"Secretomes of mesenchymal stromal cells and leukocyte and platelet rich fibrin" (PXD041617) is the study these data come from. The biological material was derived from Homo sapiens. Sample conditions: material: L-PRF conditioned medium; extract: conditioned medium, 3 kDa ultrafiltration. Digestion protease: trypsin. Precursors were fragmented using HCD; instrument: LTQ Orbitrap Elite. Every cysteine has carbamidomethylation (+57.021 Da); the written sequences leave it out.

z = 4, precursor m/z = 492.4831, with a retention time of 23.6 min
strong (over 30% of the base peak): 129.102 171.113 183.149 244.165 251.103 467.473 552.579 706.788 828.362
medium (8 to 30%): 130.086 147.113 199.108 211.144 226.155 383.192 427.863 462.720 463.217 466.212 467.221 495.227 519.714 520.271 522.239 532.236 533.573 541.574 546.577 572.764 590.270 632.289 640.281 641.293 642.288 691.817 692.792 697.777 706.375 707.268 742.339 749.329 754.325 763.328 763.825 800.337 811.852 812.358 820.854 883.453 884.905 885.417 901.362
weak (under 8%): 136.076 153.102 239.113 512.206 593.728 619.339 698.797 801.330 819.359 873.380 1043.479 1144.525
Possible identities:
  TPLGDTTHTCPRCPEPK - 99%
Monoisotopic mass: 1965.9037 Da
Explained intensity: 63%
Cleavages seen: 14 of 16
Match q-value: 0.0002
Protein match: Immunoglobulin heavy constant gamma 3 (IGHG3, P01860)
Species: Homo sapiens
Peak identities: y1-H2O 129.102; y1-NH3 130.086; y1 147.113; a2 171.113; internal PL-CO 183.149; b2 199.108; internal PL 211.144; y2-H2O 226.155; internal TH 239.113; y2 244.165; internal PLGD 383.192; y10^3 427.863; b9^2 462.720; b9^2 iso1 463.217; y16^4 467.221; y16^4 iso1 467.473; y12^3 495.227; y8^2 522.239; b14^3 532.236; y13^3 533.573; y14^3 552.579; y9^2 572.764; y15^3 590.270; y10-H2O^2 632.289; internal PRCPE 640.281; y10^2 641.293; y11^2 691.817; y12^2 742.339; b13^2 749.329; y14-H2O^2 819.359; y14^2 828.362; y7 883.453; y15^2 884.905; y8 1043.479; y9 1144.525